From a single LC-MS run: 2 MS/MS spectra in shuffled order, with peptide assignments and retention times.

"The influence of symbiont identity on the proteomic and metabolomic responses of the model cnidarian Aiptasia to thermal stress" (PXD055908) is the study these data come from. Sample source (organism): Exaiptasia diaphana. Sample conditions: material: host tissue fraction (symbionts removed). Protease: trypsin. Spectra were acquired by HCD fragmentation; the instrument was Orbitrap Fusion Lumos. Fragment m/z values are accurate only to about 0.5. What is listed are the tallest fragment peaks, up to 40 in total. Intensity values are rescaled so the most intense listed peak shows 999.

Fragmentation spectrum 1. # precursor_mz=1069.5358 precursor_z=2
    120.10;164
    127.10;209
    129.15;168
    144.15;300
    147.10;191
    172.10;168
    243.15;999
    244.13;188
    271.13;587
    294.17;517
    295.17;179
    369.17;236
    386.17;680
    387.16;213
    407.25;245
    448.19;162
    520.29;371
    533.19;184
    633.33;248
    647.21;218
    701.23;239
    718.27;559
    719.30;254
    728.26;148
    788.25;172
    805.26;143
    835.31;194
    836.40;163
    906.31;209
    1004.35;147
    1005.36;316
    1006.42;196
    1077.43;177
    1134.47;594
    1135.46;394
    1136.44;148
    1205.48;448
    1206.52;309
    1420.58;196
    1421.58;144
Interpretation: (cam)-NVDFNASQAGGNASDILIFK - high, 85%
Peak labels:
ion	m/z
y1	147.10
y2	294.17
y3	407.25
y4	520.29
y5	633.33
y7	835.31
y10	1077.43
y11	1134.47
y12	1205.48
y14	1420.58
b1	172.10
b2	271.13
b3	386.17
b4	533.19
b5	647.21
b6	718.27
b7	805.26
b9	1004.35
b3-NH3	369.17
b6-NH3	701.23
b7-NH3	788.25
a1	144.15
a2	243.15
immonium F	120.10
b3 13C	387.16
b6 13C	719.30
y11 13C	1135.46
y12 13C	1206.52
y14 13C	1421.58
tR = 81.2 min

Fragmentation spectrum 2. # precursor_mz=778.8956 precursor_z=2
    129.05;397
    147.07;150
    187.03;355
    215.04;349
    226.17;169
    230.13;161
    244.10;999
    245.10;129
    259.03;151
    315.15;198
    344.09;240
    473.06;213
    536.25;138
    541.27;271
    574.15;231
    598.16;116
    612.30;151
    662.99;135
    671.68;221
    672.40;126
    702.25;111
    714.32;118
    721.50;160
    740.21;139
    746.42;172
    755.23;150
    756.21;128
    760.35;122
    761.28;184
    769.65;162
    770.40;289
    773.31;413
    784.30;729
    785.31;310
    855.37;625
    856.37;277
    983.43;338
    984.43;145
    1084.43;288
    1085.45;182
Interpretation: DVEETKAPETAAAPK - very high, 99%
Peak labels:
ion	m/z
y1	147.07
y2	244.10
y3	315.15
y8	784.30
y9	855.37
y10	983.43
y11	1084.43
y13++	671.68
y14++	721.50
b2	215.04
b3	344.09
b4	473.06
b5	574.15
b6	702.25
b7	773.31
y1-H2O	129.05
y2-H2O	226.17
y6-NH3	541.27
b7-H2O	755.23
a2	187.03
prec-H2O++	769.65
y8 13C	785.31
y9 13C	856.37
y10 13C	984.43
y11 13C	1085.45
tR = 26.6 min